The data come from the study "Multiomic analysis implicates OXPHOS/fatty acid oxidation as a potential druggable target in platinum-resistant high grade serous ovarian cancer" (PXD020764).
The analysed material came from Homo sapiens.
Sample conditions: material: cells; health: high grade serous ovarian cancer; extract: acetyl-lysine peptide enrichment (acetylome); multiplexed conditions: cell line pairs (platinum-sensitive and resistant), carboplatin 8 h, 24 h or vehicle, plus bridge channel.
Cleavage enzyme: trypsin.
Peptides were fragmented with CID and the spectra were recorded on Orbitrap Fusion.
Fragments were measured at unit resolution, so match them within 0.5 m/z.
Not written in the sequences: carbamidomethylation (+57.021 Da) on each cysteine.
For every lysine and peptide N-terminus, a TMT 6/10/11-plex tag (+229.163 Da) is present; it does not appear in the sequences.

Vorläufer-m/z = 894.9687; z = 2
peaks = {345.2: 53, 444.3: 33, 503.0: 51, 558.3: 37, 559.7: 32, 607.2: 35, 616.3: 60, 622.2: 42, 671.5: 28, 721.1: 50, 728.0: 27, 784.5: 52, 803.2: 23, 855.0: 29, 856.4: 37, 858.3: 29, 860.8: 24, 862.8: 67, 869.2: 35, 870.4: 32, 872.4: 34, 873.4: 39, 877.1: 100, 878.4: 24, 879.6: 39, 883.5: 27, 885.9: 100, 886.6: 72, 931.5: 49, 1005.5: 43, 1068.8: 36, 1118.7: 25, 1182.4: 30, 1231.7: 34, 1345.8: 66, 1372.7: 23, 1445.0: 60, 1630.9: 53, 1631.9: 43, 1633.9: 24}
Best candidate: DVYNHFLLYYGR - 99%
Chemical formula: C83[13C]4H122N19[15N]O21; Precursor error: +1.7 ppm; Bond coverage: 7 of 11; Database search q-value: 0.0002; Precursor neutral mass: 1787.923 Da; Residues whose order the peaks leave open: Y3-N4, Y9-R12
Assignments: [(558.3, "y4"), (671.5, "y5 +L"), (784.5, "y6 +L"), (931.5, "y7 +F"), (1068.8, "y8 +H"), (1345.8, "y10 +YN"), (345.2, "b1 +D"), (444.3, "b2 +V"), (858.3, "b5 +YNH"), (1005.5, "b6 +F"), (1118.7, "b7 +L"), (1231.7, "b8 +L"), (616.3, "b8(2+)"), (885.9, "precursor-18(2+)")]